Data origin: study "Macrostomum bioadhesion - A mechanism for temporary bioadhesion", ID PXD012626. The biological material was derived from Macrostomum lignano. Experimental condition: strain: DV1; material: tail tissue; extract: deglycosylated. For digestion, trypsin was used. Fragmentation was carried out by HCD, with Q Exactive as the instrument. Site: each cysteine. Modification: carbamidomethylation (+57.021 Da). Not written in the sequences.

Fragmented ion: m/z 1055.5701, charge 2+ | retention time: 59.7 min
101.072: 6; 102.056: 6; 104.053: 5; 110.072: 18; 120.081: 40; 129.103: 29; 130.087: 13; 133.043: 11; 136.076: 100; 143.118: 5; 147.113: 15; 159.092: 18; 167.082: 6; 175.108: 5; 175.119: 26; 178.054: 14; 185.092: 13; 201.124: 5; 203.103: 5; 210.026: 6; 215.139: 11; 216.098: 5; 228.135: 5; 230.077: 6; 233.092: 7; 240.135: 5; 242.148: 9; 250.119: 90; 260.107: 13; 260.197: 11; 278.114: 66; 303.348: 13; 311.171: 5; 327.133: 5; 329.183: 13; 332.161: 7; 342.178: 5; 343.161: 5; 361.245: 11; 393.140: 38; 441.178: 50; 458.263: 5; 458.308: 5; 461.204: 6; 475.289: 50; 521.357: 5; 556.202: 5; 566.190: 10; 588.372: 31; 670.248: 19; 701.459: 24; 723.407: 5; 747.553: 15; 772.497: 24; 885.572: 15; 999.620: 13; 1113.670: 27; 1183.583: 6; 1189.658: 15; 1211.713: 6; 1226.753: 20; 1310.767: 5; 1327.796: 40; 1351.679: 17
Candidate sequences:
  NYYNDITLNNLALINTLK (90%)
Modified residues: none
Theoretical neutral mass: 2109.1106 Da
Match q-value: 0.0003
Measured neutral mass: 2109.126 Da
Ion assignments:
101.072: 6 unknown; 102.056: 6 unknown; 104.053: 5 unknown; 110.072: 18 unknown; 120.081: 40 unknown; 129.103: 29 y1-H2O+; 130.087: 13 y1-NH3+; 133.043: 11 unknown; 136.076: 100 imm(Y); 143.118: 5 unknown; 147.113: 15 y1+; 159.092: 18 unknown; 167.082: 6 unknown; 175.108: 5 unknown; 175.119: 26 unknown; 178.054: 14 unknown; 185.092: 13 unknown; 201.124: 5 unknown; 203.103: 5 unknown; 210.026: 6 unknown; 215.139: 11 IT internal; 216.098: 5 NT internal; 228.135: 5 LN internal; 230.077: 6 ND internal; 233.092: 7 unknown; 240.135: 5 unknown; 242.148: 9 unknown; 250.119: 90 a2+; 260.107: 13 b2-H2O+; 260.197: 11 y2+; 278.114: 66 b2+; 303.348: 13 unknown; 311.171: 5 TLN-H2O internal; 327.133: 5 YY internal; 329.183: 13 TLN internal; 332.161: 7 unknown; 342.178: 5 LNN internal; 343.161: 5 NDI internal; 361.245: 11 y3+; 393.140: 38 YND internal; 441.178: 50 b3+; 458.263: 5 y4-NH3+; 458.308: 5 unknown; 461.204: 6 unknown; 475.289: 50 y4+; 521.357: 5 unknown; 556.202: 5 YYND internal; 566.190: 10 unknown; 588.372: 31 y5+; 670.248: 19 b5+; 701.459: 24 y6+; 723.407: 5 unknown; 747.553: 15 unknown; 772.497: 24 y7+; 885.572: 15 y8+; 999.620: 13 y9+; 1113.670: 27 y10+; 1183.583: 6 unknown; 1189.658: 15 unknown; 1211.713: 6 unknown; 1226.753: 20 y11+; 1310.767: 5 y12-NH3+; 1327.796: 40 y12+; 1351.679: 17 unknown